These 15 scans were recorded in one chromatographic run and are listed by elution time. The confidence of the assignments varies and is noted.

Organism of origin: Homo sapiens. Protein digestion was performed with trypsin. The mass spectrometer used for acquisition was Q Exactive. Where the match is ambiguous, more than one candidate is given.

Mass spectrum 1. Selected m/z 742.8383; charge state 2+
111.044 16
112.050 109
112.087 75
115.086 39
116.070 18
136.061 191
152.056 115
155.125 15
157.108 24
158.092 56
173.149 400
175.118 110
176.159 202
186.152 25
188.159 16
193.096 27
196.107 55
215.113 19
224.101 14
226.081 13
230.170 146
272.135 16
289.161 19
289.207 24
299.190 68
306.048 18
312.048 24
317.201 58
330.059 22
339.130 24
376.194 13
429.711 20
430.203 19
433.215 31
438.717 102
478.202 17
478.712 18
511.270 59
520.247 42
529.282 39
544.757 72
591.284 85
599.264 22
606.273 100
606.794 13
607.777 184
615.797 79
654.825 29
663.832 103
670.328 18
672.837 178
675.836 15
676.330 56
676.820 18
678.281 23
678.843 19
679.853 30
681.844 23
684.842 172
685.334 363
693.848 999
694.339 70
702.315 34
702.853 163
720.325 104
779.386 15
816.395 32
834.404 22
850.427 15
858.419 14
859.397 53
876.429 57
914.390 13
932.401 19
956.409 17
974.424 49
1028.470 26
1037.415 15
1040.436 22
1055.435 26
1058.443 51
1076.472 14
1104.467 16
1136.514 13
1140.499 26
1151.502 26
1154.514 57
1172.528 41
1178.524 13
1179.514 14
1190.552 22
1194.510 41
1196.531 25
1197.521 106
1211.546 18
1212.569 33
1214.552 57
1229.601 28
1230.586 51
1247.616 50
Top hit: (+229.16)-S(+79.97)PDREASGSGGR
Match probability: 99%
Peak labels:
112.087  imm(R-NH3)
157.108  y1-H2O
158.092  y1-NH3
175.118  y1
215.113  y2-NH3
230.170  intact tag
272.135  y3-NH3
289.161  y3
376.194  y4
429.711  y9-H2O(2+)
430.203  y9-NH3(2+)
433.215  y5
438.717  y9(2+)
511.270  b3-H3PO4
520.247  y6
544.757  y11(2+)
591.284  y7
606.794  b11-H3PO4(2+)
693.848  parent-H3PO4(2+)
702.315  y8-H2O
720.325  y8
858.419  y9-H2O
859.397  y9-NH3
876.429  y9
974.424  y10-NH3
1212.569  b11-H3PO4

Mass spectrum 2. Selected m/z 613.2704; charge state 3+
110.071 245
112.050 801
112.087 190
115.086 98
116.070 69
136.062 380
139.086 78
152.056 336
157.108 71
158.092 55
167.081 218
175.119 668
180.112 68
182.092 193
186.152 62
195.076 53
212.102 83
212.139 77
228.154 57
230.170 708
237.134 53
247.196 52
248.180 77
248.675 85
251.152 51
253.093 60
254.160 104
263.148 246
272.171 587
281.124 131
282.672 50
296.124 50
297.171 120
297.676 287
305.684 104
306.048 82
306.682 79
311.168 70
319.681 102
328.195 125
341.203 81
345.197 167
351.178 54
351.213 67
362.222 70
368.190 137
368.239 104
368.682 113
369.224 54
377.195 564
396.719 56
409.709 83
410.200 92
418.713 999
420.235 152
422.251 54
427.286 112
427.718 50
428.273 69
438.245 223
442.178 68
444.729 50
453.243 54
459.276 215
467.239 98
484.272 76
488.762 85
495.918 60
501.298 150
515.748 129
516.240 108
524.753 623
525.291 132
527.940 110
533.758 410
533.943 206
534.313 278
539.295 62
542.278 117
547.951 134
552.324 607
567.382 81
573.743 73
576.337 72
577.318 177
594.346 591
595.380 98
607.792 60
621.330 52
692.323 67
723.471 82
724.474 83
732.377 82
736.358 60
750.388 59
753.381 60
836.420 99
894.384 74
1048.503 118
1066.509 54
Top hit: (+229.16)-DRHDT(+79.97)PDPS(+79.97)PRR
Match probability: 98%
Peak labels:
110.071  imm(H)
112.087  imm(R-NH3)
157.108  y1-H2O
158.092  y1-NH3
175.119  y1
230.170  intact tag
251.152  b2(2+)
297.676  y5-H3PO4(2+)
311.168  b3-NH3(2+)
319.681  b3(2+)
345.197  b1
368.190  b4-H2O(2+)
368.682  b4-NH3(2+)
377.195  b4(2+)
418.713  b5-H3PO4(2+)
428.273  y3
467.239  b6-H3PO4(2+)
484.272  b2-NH3
501.298  b2
524.753  b7-H3PO4(2+)
573.743  b7(2+)
594.346  y5-H3PO4
621.330  b3-NH3
692.323  y5
736.358  b4-NH3
753.381  b4
836.420  b5-H3PO4
1048.503  b7-H3PO4

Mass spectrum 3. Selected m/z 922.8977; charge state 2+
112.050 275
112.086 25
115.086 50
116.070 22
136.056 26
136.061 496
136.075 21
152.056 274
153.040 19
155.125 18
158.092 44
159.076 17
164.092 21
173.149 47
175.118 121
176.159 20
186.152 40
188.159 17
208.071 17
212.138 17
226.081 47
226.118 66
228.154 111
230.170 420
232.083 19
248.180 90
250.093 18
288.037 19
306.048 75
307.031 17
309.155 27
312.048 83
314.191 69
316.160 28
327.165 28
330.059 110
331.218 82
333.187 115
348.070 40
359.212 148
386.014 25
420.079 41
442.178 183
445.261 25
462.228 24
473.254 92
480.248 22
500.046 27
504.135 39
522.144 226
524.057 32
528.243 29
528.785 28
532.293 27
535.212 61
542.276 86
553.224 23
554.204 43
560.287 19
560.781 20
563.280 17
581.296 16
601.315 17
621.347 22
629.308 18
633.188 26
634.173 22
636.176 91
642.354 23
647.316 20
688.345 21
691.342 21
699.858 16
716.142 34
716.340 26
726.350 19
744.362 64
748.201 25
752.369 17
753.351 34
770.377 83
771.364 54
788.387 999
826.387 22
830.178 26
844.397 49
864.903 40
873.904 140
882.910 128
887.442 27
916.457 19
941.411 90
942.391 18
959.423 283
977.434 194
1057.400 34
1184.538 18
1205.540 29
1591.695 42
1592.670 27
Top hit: (+229.16)-ENSSS(+79.97)QDPQTEGTR
Match probability: 90%
Competing matches: (+229.16)-ENSS(+79.97)SQDPQTEGTR - 5%; (+229.16)-ENS(+79.97)SSQDPQTEGTR - 5%
Peak labels under the best match:
112.086  imm(R-NH3)
158.092  y1-NH3
175.118  y1
230.170  intact tag
309.155  PQT-H2O internal
316.160  y3-NH3
327.165  PQT internal
331.218  a1
333.187  y3
359.212  b1
445.261  a2
462.228  y4
473.254  b2
532.293  a3
542.276  b3-H2O
560.287  b3
563.280  y5
629.308  b4-H2O
647.316  b4
691.342  y6
716.340  b5-H3PO4
770.377  y7-H2O
771.364  y7-NH3
788.387  y7
844.397  b6-H3PO4
873.904  parent-H3PO4(2+)
959.423  b7-H3PO4
1057.400  b7
1184.538  b9-H3PO4

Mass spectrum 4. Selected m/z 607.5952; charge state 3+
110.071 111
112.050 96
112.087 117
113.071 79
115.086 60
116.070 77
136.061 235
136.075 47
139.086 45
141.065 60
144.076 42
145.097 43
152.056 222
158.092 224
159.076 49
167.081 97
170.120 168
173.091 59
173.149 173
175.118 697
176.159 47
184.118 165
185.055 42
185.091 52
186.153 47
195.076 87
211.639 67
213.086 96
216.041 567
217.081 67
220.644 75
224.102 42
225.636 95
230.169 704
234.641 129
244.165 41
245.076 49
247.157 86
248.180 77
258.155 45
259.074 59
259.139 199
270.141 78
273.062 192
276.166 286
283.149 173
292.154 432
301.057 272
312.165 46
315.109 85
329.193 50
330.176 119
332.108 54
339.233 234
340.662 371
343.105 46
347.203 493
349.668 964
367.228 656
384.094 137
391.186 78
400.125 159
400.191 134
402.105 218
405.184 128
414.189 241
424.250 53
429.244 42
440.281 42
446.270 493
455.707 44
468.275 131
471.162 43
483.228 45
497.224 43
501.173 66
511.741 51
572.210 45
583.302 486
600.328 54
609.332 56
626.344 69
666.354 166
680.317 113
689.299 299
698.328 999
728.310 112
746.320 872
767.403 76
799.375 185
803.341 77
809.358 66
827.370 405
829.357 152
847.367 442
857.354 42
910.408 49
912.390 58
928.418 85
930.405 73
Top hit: (+229.16)-HTDDEM(+15.99)TGY(+79.97)VATR
Match probability: 80%
Competing matches: (+229.16)-HTDDEM(+15.99)T(+79.97)GYVATR - 15%
Peak labels under the best match:
110.071  imm(H)
112.087  imm(R-NH3)
136.075  imm(Y)
141.065  TG-H2O internal
145.097  AT-CO internal
158.092  y1-NH3
159.076  TG internal
173.091  AT internal
175.118  y1
184.118  b1(2+)
216.041  imm(Y(ph))
217.081  TD internal
225.636  b2-H2O(2+)
230.169  intact tag
234.641  b2(2+)
245.076  DE internal
258.155  y2-H2O
259.139  y2-NH3
273.062  GY(+79.97)-CO internal
276.166  y2
283.149  b3-H2O(2+)
292.154  b3(2+)
301.057  GY(+79.97) internal
315.109  Y(+79.97)V-CO internal
329.193  y3-H2O
330.176  y3-NH3
332.108  TDD internal
339.233  a1
340.662  b4-H2O(2+)
343.105  Y(+79.97)V internal
347.203  y3
349.668  b4(2+)
367.228  b1
384.094  TGY(+79.97)-H2O internal
400.125  GY(+79.97)V internal
402.105  TGY(+79.97) internal
405.184  b5-H2O(2+)
414.189  b5(2+)
429.244  y4-NH3
440.281  a2
446.270  y4
468.275  b2
471.162  GY(+79.97)VA internal
501.173  TGY(+79.97)V internal
583.302  b3
680.317  b4-H2O
689.299  y5
698.328  b4
728.310  y6-H2O
746.320  y6
799.375  a5
809.358  b5-H2O
827.370  b5
829.357  y7-H2O
847.367  y7
910.408  b6-CH4SO
930.405  y8-CH4SO

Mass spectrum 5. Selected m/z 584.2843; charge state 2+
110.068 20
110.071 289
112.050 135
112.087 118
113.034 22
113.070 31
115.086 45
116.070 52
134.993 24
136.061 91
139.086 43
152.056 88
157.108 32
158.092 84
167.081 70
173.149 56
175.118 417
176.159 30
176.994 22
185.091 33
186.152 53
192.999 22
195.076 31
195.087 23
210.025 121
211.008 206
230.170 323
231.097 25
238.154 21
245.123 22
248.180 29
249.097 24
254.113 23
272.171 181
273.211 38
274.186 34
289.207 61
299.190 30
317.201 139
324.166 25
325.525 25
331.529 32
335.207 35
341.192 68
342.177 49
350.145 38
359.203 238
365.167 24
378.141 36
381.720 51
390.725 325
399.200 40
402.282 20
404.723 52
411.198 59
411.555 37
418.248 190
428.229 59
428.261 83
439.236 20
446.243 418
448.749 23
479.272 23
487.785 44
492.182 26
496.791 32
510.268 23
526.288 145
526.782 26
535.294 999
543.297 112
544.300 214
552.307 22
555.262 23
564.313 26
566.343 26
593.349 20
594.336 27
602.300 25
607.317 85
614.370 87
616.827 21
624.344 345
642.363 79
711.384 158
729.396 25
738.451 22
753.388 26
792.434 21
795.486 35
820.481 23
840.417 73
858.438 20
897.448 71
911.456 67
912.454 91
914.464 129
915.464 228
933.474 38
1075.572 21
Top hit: (+229.16)-SEPVS(+79.97)PSR
Match probability: 99%
Peak labels:
112.087  imm(R-NH3)
157.108  y1-H2O
158.092  y1-NH3
167.081  PS-H2O internal
175.118  y1
185.091  PS internal
230.170  intact tag
245.123  y2-NH3
289.207  a1
317.201  b1
341.192  y3-H2O
342.177  y3-NH3
359.203  y3
418.248  a2
428.229  b2-H2O
446.243  b2
535.294  parent-H3PO4(2+)
543.297  b3
614.370  a4
642.363  b4
711.384  b5-H3PO4
753.388  y7-H3PO4

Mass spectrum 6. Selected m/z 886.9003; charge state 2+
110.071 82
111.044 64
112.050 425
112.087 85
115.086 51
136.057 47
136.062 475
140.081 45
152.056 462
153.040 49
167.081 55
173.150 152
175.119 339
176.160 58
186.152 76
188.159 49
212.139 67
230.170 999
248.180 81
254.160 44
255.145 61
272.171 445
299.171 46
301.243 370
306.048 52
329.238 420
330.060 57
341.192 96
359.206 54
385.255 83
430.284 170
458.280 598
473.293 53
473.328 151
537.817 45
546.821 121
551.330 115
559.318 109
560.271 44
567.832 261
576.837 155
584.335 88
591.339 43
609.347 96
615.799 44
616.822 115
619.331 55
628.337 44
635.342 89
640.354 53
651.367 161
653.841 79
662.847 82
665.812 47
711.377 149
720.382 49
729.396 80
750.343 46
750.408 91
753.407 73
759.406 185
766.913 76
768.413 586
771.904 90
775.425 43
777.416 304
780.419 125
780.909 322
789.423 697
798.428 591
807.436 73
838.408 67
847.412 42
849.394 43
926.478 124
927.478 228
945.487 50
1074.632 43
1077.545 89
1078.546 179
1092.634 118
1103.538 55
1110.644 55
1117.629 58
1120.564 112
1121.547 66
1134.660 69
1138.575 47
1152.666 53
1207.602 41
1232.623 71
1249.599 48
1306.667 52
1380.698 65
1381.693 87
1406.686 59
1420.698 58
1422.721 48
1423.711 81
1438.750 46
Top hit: (+229.16)-VEPSSQS(+79.97)PGRS(+79.97)PR
Match probability: 98%
Peak labels:
112.087  imm(R-NH3)
175.119  y1
230.170  intact tag
254.160  y2-H2O
255.145  y2-NH3
272.171  y2
301.243  a1
329.238  b1
341.192  y3-H3PO4
430.284  a2
458.280  b2
651.367  y6-H3PO4
729.396  b5
926.478  b7-H3PO4

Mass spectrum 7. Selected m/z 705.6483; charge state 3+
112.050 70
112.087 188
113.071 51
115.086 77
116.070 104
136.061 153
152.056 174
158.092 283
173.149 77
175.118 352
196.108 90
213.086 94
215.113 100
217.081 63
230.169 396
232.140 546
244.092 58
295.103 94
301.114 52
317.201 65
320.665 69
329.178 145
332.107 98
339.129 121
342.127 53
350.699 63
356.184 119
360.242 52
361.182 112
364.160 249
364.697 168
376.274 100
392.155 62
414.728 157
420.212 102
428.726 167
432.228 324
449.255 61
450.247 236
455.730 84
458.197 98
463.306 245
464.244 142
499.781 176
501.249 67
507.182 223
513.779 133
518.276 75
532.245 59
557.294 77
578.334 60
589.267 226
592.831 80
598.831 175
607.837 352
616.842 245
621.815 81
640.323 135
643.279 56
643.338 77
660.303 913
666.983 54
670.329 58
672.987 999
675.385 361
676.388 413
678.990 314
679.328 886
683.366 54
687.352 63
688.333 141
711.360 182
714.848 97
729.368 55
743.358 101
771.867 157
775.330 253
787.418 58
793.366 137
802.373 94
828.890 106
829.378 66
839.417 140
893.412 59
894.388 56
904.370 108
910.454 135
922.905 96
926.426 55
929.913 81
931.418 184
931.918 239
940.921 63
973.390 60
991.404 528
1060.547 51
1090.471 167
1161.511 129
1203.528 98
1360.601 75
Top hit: (+229.16)-SDS(+79.97)RAQAVSEDAGGNEGR
Match probability: 98%
Peak labels:
112.087  imm(R-NH3)
158.092  y1-NH3
175.118  y1
215.113  y2-NH3
217.081  SE internal
230.169  intact tag
232.140  y2
244.092  NE internal
301.114  GNE internal
317.201  b1
329.178  b4-H3PO4(2+)
332.107  SED internal
361.182  y3
364.697  b5-H3PO4(2+)
428.726  b6-H3PO4(2+)
432.228  b2
458.197  y4-NH3
464.244  b7-H3PO4(2+)
501.249  b3-H3PO4
513.779  b8-H3PO4(2+)
532.245  y5
557.294  b9-H3PO4(2+)
589.267  y6
621.815  b10-H3PO4(2+)
643.279  y7-NH3
660.303  y7
672.987  parent-H3PO4(3+)
679.328  b11-H3PO4(2+)
714.848  b12-H3PO4(2+)
743.358  b13-H3PO4(2+)
771.867  b14-H3PO4(2+)
775.330  y8
793.366  y16-H3PO4(2+)
828.890  b15-H3PO4(2+)
893.412  b16-H3PO4(2+)
904.370  y9
973.390  y10-H2O
991.404  y10
1090.471  y11
1161.511  y12
1360.601  y14

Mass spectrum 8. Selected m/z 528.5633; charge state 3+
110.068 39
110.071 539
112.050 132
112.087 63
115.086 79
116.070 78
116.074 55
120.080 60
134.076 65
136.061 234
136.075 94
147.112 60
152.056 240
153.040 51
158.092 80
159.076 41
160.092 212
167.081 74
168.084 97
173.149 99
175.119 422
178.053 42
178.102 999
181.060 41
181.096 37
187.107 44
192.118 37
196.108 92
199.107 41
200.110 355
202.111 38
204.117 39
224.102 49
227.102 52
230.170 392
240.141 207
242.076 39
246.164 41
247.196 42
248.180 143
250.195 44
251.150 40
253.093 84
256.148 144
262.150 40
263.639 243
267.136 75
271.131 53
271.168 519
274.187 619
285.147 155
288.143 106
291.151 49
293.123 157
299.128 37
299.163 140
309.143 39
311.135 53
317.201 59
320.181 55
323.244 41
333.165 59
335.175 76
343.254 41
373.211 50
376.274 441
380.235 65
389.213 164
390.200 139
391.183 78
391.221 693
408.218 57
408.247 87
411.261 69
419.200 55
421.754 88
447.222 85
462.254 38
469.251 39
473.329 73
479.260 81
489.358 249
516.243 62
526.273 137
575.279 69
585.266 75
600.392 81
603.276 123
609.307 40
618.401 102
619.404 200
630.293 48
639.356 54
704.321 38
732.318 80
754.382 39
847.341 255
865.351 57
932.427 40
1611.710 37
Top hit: (+229.16)-C(+57.02)GS(+79.97)SEDLHDVR
Match probability: 75%
Competing matches: (+229.16)-C(+57.02)GSS(+79.97)EDLHDVR - 25%
Peak labels under the best match:
110.071  imm(H)
112.087  imm(R-NH3)
158.092  y1-NH3
175.119  y1
230.170  intact tag
263.639  y4(2+)
274.187  y2
320.181  y5(2+)
389.213  y3
390.200  b1
447.222  b2
516.243  b3-H3PO4
526.273  y4
603.276  b4-H3PO4
639.356  y5
732.318  b5-H3PO4
754.382  y6
847.341  b6-H3PO4

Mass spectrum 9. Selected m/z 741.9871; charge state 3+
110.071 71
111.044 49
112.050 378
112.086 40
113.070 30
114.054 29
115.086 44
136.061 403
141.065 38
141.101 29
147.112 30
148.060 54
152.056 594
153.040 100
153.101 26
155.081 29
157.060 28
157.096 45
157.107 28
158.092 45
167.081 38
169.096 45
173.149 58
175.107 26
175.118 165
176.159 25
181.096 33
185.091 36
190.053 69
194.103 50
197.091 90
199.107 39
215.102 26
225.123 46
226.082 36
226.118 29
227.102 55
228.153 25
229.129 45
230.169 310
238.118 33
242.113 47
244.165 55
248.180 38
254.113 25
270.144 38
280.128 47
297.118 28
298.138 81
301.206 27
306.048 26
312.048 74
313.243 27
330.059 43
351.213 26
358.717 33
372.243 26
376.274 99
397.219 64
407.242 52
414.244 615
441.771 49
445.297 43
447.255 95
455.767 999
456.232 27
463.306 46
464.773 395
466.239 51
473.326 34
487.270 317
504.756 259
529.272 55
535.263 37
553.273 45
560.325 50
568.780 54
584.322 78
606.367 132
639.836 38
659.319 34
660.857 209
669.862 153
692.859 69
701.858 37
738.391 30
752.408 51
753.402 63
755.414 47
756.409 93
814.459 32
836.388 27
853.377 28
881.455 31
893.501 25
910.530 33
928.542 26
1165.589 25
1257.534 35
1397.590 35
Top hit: (+42.01)-ATTGTPTADRGDAAAT(+79.97)DDPAAR
Match probability: 50%
Peak labels:
112.086  imm(R-NH3)
114.054  b1
157.107  y1-H2O
158.092  y1-NH3
175.118  y1
197.091  b2-H2O
215.102  b2
229.129  y2-NH3
298.138  b3-H2O
397.219  y4-NH3
414.244  y4
529.272  y5

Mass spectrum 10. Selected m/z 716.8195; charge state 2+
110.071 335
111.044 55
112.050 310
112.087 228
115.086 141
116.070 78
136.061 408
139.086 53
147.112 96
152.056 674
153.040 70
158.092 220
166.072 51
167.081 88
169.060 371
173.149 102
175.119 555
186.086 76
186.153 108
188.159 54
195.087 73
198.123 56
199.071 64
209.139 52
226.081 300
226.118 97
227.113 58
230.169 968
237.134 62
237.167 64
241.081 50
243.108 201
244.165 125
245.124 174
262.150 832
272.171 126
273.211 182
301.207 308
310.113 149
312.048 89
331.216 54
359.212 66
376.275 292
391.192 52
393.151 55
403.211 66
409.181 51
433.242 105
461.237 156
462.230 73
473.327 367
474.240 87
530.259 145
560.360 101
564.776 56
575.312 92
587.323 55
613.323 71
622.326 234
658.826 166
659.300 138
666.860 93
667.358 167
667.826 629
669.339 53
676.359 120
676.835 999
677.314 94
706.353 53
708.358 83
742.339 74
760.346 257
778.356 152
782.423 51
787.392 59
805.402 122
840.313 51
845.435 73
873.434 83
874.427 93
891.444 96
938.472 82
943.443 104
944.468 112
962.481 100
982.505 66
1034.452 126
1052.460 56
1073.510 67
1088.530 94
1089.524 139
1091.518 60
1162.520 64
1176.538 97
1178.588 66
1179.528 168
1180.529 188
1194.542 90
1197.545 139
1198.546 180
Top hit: (+229.16)-AC(+57.02)S(+79.97)ETLAESR
Match probability: 99%
Peak labels:
112.087  imm(R-NH3)
158.092  y1-NH3
175.119  y1
230.169  intact tag
245.124  y2-NH3
262.150  y2
273.211  a1
301.207  b1
391.192  y3
433.242  a2
461.237  b2
462.230  y4
530.259  b3-H3PO4
575.312  y5
659.300  b4-H3PO4
667.826  parent-H3PO4(2+)
676.359  y6
760.346  b5-H3PO4
787.392  y7-H2O
805.402  y7
840.313  b5-H2O
873.434  b6-H3PO4
874.427  y8-H3PO4
944.468  b7-H3PO4
1034.452  y9-H3PO4
1073.510  b8-H3PO4

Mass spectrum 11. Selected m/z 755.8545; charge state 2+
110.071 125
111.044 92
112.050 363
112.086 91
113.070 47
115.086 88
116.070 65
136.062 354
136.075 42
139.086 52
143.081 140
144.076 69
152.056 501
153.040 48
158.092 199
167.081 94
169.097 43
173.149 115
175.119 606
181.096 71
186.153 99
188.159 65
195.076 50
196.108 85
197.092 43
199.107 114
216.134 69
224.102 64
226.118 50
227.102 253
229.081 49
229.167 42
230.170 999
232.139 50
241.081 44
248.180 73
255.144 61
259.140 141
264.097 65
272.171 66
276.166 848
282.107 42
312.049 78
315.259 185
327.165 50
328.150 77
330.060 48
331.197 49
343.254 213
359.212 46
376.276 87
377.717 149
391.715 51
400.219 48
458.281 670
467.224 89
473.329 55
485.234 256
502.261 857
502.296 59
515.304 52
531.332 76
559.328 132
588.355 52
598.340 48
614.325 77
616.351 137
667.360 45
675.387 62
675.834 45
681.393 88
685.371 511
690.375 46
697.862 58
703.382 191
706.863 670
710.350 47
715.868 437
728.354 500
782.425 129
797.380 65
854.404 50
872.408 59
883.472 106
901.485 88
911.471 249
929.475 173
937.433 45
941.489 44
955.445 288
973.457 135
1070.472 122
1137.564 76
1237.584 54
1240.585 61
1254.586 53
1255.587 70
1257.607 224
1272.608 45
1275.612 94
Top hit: (+229.16)-LDTGS(+79.97)PEPETR
Match probability: 99%
Peak labels:
112.086  imm(R-NH3)
158.092  y1-NH3
175.119  y1
199.107  PE-CO internal
227.102  PE internal
230.170  intact tag
259.140  y2-NH3
276.166  y2
315.259  a1
328.150  PET internal
343.254  b1
458.281  b2
485.234  y4-NH3
502.261  y4
531.332  a3
559.328  b3
588.355  a4
598.340  b4-H2O
616.351  b4
685.371  b5-H3PO4
706.863  parent-H3PO4(2+)
710.350  y6-H2O
728.354  y6
782.425  b6-H3PO4
797.380  y7-H3PO4
854.404  y8-H3PO4
911.471  b7-H3PO4
955.445  y9-H3PO4
1070.472  y10-H3PO4
1137.564  b9-H3PO4

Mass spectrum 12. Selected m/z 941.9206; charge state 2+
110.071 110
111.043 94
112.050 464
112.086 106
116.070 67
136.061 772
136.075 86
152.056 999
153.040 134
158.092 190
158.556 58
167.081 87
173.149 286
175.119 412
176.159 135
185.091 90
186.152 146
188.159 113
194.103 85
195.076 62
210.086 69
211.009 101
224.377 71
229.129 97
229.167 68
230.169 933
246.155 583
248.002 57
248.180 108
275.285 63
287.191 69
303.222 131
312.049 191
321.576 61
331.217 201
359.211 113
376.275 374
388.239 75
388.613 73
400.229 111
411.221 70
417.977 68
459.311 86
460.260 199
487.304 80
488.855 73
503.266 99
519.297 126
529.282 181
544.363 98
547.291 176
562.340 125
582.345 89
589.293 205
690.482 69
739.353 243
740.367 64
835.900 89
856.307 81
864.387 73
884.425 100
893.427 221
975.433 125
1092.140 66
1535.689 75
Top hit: (+229.16)-TESPPS(+79.97)PSSDVEDAR
Match probability: 95%
Peak labels:
112.086  imm(R-NH3)
158.092  y1-NH3
175.119  y1
229.129  y2-NH3
230.169  intact tag
246.155  y2
303.222  a1
331.217  b1
460.260  b2
519.297  a3
529.282  b3-H2O
547.291  b3
589.293  y5
975.433  y9

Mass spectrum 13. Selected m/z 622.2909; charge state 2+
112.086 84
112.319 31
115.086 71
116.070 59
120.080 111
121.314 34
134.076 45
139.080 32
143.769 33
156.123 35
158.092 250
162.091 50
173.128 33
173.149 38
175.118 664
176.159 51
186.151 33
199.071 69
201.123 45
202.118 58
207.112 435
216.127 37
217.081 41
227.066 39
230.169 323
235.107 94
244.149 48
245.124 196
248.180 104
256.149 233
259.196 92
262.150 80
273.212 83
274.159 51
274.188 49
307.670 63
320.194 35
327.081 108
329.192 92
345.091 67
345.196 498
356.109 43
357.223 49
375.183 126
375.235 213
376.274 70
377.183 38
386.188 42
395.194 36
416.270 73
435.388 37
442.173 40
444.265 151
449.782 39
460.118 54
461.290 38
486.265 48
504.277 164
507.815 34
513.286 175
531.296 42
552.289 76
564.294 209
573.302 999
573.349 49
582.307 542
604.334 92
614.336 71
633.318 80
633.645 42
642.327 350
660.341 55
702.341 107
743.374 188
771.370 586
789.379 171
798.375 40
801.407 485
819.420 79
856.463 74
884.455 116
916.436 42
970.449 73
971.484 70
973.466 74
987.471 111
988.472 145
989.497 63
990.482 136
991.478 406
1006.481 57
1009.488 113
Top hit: (+229.16)-DVS(+79.97)EELSR
Match probability: 99%
Peak labels:
112.086  imm(R-NH3)
158.092  y1-NH3
173.128  LS-CO internal
175.118  y1
201.123  LS internal
230.169  intact tag
245.124  y2-NH3
262.150  y2
345.196  b1
357.223  y3-H2O
375.235  y3
416.270  a2
444.265  b2
486.265  y4-H2O
504.277  y4
513.286  b3-H3PO4
573.302  parent-H3PO4(2+)
633.318  y5
642.327  b4-H3PO4
702.341  y6-H3PO4
771.370  b5-H3PO4
801.407  y7-H3PO4
884.455  b6-H3PO4
971.484  b7-H3PO4

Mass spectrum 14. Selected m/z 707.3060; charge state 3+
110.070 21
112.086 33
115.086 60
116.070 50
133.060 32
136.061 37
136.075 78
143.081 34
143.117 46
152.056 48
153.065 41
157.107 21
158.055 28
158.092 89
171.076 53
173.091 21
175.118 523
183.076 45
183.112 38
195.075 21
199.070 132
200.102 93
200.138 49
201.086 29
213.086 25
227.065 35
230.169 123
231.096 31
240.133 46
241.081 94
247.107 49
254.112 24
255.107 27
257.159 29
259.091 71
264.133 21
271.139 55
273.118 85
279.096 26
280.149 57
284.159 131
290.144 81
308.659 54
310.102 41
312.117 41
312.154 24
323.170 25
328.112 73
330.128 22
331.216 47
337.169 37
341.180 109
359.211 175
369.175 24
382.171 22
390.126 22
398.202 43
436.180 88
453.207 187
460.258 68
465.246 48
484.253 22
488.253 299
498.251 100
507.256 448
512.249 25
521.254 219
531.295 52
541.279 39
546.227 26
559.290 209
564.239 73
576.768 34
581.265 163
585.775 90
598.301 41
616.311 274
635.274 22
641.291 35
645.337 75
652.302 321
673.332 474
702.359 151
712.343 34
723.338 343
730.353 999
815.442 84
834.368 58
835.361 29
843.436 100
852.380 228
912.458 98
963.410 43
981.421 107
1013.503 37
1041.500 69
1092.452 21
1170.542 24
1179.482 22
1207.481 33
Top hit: (+229.16)-EEAGGGIS(+79.97)EEEAAQYDR
Match probability: 99%
Peak labels:
112.086  imm(R-NH3)
115.086  AA-CO internal
136.075  imm(Y)
143.081  AA internal
157.107  y1-H2O
158.092  y1-NH3
173.091  EA-CO internal
175.118  y1
183.076  EA-H2O internal
200.102  AQ internal
201.086  EA internal
230.169  intact tag
231.096  EE-CO internal
241.081  EE-H2O internal
259.091  EE internal
271.139  AAQ internal
273.118  y2-NH3
279.096  YD internal
290.144  y2
312.117  EEA-H2O internal
330.128  EEA internal
331.216  a1
359.211  b1
436.180  y3-NH3
453.207  y3
460.258  a2
488.253  b2
531.295  a3
541.279  b3-H2O
559.290  b3
564.239  y4-NH3
581.265  y4
598.301  b4-H2O
616.311  b4
635.274  y5-NH3
645.337  a5
652.302  y5
673.332  b5
702.359  a6
712.343  b6-H2O
723.338  y6
730.353  b6
815.442  a7
834.368  y7-H2O
835.361  y7-NH3
843.436  b7
852.380  y7
912.458  b8-H3PO4
963.410  y8-H2O
981.421  y8
1041.500  b9-H3PO4
1092.452  y9-H2O
1170.542  b10-H3PO4
1179.482  y10-H3PO4

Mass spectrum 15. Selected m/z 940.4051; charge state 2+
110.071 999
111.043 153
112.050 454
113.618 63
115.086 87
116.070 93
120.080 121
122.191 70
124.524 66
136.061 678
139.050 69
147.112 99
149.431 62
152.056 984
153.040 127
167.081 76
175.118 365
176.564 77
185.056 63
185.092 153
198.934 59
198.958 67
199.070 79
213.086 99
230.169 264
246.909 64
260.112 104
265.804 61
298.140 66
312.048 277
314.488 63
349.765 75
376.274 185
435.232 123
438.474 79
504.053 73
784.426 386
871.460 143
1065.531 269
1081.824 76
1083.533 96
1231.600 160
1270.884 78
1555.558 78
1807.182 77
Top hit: (+42.01)-AALHT(+79.97)T(+79.97)PDSPAAQLER
Match probability: 90%
Peak labels:
110.071  imm(H)
167.081  b2-H2O
175.118  y1
185.092  b2
435.232  b4
784.426  y7
871.460  y8
1065.531  y10-H2O
1083.533  y10